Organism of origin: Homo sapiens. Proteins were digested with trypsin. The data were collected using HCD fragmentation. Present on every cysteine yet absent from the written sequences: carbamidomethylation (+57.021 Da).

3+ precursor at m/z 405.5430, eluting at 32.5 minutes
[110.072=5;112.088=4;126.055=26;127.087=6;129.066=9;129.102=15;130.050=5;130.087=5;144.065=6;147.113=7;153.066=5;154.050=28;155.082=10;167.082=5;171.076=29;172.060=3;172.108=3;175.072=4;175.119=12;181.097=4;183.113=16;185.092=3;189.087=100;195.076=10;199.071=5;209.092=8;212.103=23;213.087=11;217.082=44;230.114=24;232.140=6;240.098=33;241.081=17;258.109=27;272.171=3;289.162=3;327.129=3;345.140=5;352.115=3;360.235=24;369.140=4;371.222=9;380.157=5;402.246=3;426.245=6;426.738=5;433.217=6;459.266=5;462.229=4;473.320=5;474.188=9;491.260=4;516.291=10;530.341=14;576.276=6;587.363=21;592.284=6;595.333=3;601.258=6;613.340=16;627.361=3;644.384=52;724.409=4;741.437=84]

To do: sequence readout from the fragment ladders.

The precursor sits at m/z 405.5430 with charge 3+, so the neutral mass is 1213.607 Da.

y ions: C-terminus first, starting mass water plus a proton (19.018):
y1 147.113: +128.095 = K
y3 360.235: +213.122 = a gap that may be G + R, or N + V (this step gives no order)
y4 473.320: +113.085 = L/I
y5 530.341: +57.021 = G
y6 587.363: +57.022 = G
y7 644.384: +57.021 = G
y8 741.437: +97.053 = P
Between the last y ion and the whole peptide (MH+): 473.18 = an unassigned stretch

b series, read from the N-terminus, starting from a proton (1.007):
b2 217.082: +216.075 = a gap that may be D + T, or E + S (this step gives no order)
b3 345.140: +128.058 = Q
b4 474.188: +129.048 = E

Reading, N- to C-terminus: <216.075>QEPGGGL<213.122>K (unresolved stretches are given as masses). L stands for leucine or isoleucine, which have the same mass.

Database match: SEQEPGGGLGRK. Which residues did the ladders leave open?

216.075 Da is SE, whose residues add up to 216.075.
213.122 Da is GR, whose residues add up to 213.123.
The whole peptide comes to 1213.605 Da, against 1213.607 measured.

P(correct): 99%
Ion assignments:
m/z 112.088: imm. R-NH3
m/z 127.087: internal PG-CO
m/z 129.102: y1-H2O
m/z 130.087: y1-NH3
m/z 147.113: y1
m/z 155.082: internal PG
m/z 172.108: y3-NH3(2+)
m/z 189.087: a2
m/z 199.071: b2-H2O
m/z 212.103: internal PGG
m/z 217.082: b2
m/z 230.114: internal EQ-CO
m/z 240.098: internal EQ-H2O
m/z 258.109: internal EQ
m/z 327.129: b3-H2O
m/z 345.140: b3
m/z 360.235: y3
m/z 371.222: y8(2+)
m/z 426.738: y9-H2O(2+)
m/z 473.320: y4
m/z 474.188: b4
m/z 491.260: y10-NH3(2+)
m/z 530.341: y5
m/z 587.363: y6
m/z 627.361: y7-NH3
m/z 644.384: y7
m/z 724.409: y8-NH3
m/z 741.437: y8